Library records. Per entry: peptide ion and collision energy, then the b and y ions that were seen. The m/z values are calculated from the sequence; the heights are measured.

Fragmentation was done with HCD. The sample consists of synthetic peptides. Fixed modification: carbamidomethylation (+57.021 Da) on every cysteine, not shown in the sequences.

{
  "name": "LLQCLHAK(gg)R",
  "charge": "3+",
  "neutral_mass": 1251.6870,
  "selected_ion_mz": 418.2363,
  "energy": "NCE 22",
  "ms2": [
  {"mz": 175.119, "intensity": 20, "ann": "y(1)"},
  {"mz": 227.175, "intensity": 170, "ann": "b(2)"},
  {"mz": 313.180, "intensity": 30, "ann": "y(4)++"},
  {"mz": 355.234, "intensity": 10, "ann": "b(3)"},
  {"mz": 369.722, "intensity": 20, "ann": "y(5)++"},
  {"mz": 417.257, "intensity": 20, "ann": "y(2)"},
  {"mz": 449.737, "intensity": 160, "ann": "y(6)++"},
  {"mz": 488.294, "intensity": 60, "ann": "y(3)"},
  {"mz": 513.767, "intensity": 999, "ann": "y(7)++"},
  {"mz": 515.265, "intensity": 10, "ann": "b(4)"},
  {"mz": 570.309, "intensity": 759, "ann": "y(8)++"},
  {"mz": 625.353, "intensity": 60, "ann": "y(4)"},
  {"mz": 738.437, "intensity": 30, "ann": "y(5)"},
  {"mz": 898.468, "intensity": 20, "ann": "y(6)"}
]
}

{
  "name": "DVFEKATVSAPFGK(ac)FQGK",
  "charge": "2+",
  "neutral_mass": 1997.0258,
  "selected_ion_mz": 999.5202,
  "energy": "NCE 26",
  "ms2": [
  {"mz": 204.134, "intensity": 50, "ann": "y(2)"},
  {"mz": 215.103, "intensity": 50, "ann": "b(2)"},
  {"mz": 332.193, "intensity": 60, "ann": "y(3)"},
  {"mz": 362.171, "intensity": 200, "ann": "b(3)"},
  {"mz": 479.261, "intensity": 100, "ann": "y(4)"},
  {"mz": 491.214, "intensity": 260, "ann": "b(4)"},
  {"mz": 690.346, "intensity": 340, "ann": "b(6)"},
  {"mz": 706.388, "intensity": 70, "ann": "y(6)"},
  {"mz": 754.417, "intensity": 240, "ann": "y(14)++"},
  {"mz": 791.393, "intensity": 240, "ann": "b(7)"},
  {"mz": 818.938, "intensity": 190, "ann": "y(15)++"},
  {"mz": 890.462, "intensity": 190, "ann": "b(8)"},
  {"mz": 892.473, "intensity": 260, "ann": "y(16)++"},
  {"mz": 942.007, "intensity": 80, "ann": "y(17)++"},
  {"mz": 950.509, "intensity": 999, "ann": "y(8)"},
  {"mz": 977.494, "intensity": 100, "ann": "b(9)"},
  {"mz": 1021.547, "intensity": 390, "ann": "y(9)"},
  {"mz": 1108.579, "intensity": 969, "ann": "y(10)"},
  {"mz": 1207.647, "intensity": 400, "ann": "y(11)"},
  {"mz": 1308.695, "intensity": 599, "ann": "y(12)"},
  {"mz": 1379.732, "intensity": 529, "ann": "y(13)"}
]
}

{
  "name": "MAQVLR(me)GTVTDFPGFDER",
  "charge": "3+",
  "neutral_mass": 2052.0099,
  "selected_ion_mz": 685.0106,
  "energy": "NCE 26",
  "ms2": [
  {"mz": 175.119, "intensity": 20, "ann": "y(1)"},
  {"mz": 203.085, "intensity": 90, "ann": "b(2)"},
  {"mz": 304.162, "intensity": 140, "ann": "y(2)"},
  {"mz": 331.143, "intensity": 110, "ann": "b(3)"},
  {"mz": 360.669, "intensity": 549, "ann": "y(6)++"},
  {"mz": 419.188, "intensity": 20, "ann": "y(3)"},
  {"mz": 430.212, "intensity": 50, "ann": "b(4)"},
  {"mz": 434.203, "intensity": 120, "ann": "y(7)++"},
  {"mz": 436.245, "intensity": 70, "ann": "b(8)++"},
  {"mz": 485.779, "intensity": 40, "ann": "b(9)++"},
  {"mz": 536.303, "intensity": 50, "ann": "b(10)++"},
  {"mz": 542.241, "intensity": 10, "ann": "y(9)++"},
  {"mz": 543.296, "intensity": 20, "ann": "b(5)"},
  {"mz": 566.257, "intensity": 20, "ann": "y(4)"},
  {"mz": 593.816, "intensity": 240, "ann": "b(11)++"},
  {"mz": 623.278, "intensity": 160, "ann": "y(5)"},
  {"mz": 667.350, "intensity": 50, "ann": "b(12)++"},
  {"mz": 713.413, "intensity": 40, "ann": "b(6)"},
  {"mz": 720.331, "intensity": 999, "ann": "y(6)"},
  {"mz": 755.868, "intensity": 50, "ann": "y(13)++"},
  {"mz": 812.410, "intensity": 150, "ann": "y(14)++"},
  {"mz": 861.944, "intensity": 200, "ann": "y(15)++"},
  {"mz": 867.400, "intensity": 170, "ann": "y(7)"},
  {"mz": 871.482, "intensity": 80, "ann": "b(8)"},
  {"mz": 925.973, "intensity": 270, "ann": "y(16)++"},
  {"mz": 961.492, "intensity": 180, "ann": "y(17)++"},
  {"mz": 970.550, "intensity": 120, "ann": "b(9)"},
  {"mz": 982.427, "intensity": 130, "ann": "y(8)"},
  {"mz": 1071.598, "intensity": 30, "ann": "b(10)"},
  {"mz": 1083.474, "intensity": 140, "ann": "y(9)"},
  {"mz": 1182.543, "intensity": 20, "ann": "y(10)"},
  {"mz": 1186.625, "intensity": 200, "ann": "b(11)"},
  {"mz": 1333.693, "intensity": 170, "ann": "b(12)"}
]
}

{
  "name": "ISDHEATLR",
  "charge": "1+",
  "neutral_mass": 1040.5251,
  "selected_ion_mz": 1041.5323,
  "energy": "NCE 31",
  "ms2": [
  {"mz": 175.119, "intensity": 100, "ann": "y(1)"},
  {"mz": 288.203, "intensity": 40, "ann": "y(2)"},
  {"mz": 389.251, "intensity": 40, "ann": "y(3)"},
  {"mz": 453.209, "intensity": 70, "ann": "b(4)"},
  {"mz": 460.288, "intensity": 220, "ann": "y(4)"},
  {"mz": 582.252, "intensity": 150, "ann": "b(5)"},
  {"mz": 589.330, "intensity": 40, "ann": "y(5)"},
  {"mz": 653.289, "intensity": 150, "ann": "b(6)"},
  {"mz": 726.389, "intensity": 999, "ann": "y(6)"},
  {"mz": 754.337, "intensity": 80, "ann": "b(7)"},
  {"mz": 841.416, "intensity": 40, "ann": "y(7)"},
  {"mz": 867.421, "intensity": 60, "ann": "b(8)"}
]
}